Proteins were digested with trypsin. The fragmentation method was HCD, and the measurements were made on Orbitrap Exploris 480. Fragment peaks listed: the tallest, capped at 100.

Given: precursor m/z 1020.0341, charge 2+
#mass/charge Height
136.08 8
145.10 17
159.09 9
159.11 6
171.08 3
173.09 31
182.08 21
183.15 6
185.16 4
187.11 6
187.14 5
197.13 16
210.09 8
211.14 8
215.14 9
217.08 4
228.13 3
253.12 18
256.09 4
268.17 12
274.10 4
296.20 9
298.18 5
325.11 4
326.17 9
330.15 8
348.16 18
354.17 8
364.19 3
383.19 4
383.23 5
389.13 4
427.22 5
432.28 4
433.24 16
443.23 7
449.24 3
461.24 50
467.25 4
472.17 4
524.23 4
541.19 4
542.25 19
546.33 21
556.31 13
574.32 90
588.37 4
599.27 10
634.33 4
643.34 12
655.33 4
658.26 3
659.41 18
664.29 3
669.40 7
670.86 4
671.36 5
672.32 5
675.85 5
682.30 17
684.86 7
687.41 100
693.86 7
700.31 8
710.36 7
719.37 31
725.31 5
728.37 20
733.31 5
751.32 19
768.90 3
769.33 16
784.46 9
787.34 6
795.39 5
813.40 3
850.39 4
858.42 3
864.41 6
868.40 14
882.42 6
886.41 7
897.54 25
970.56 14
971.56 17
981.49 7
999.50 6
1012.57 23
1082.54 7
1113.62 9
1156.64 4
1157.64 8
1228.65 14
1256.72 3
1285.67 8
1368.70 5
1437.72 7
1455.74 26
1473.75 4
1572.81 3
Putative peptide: IPSYILPIDTDGTSVLTAY
Confidence in the match: near certain, 99%
PTMs: none
Theoretical neutral mass: 2038.0510 Da
Share of listed intensity explained: 64%
Order not fixed by the main ion series: I1-P2, T13-S14
Fragment matches:
b6 687.41
b5 574.32
b4 461.24
internal-TA 173.09
b14-H2O 1455.74
b8 897.54
b9 1012.57
a5 546.33
y1 182.08
internal-PIDTD 542.25
y2 253.12
a6 659.41
internal-PSY 348.16
internal-TA-CO 145.10
internal-LT-H2O 197.13
a4 433.24
b11 1228.65
b5-H2O 556.31
internal-PIDTDG 599.27
internal-LT 215.14
internal-PID 326.17
b10 1113.62
b7 784.46
imm. Y 136.08
b2 211.14
y3 354.17
b12 1285.67
internal-PSY-H2O 330.15
b4-H2O 443.23
b6-H2O 669.40
a2 183.15
internal-SV 187.11
internal-SV-CO 159.11
internal-LT-CO 187.14
b13-H2O 1368.70
internal-PIDT 427.22
b3 298.18
y4 467.25
b14 1473.75
internal-TDG 274.10
internal-DTDG 389.13
internal-DT 217.08
internal-TDG-H2O 256.09
internal-SYI 364.19
y4-H2O 449.24
b15 1572.81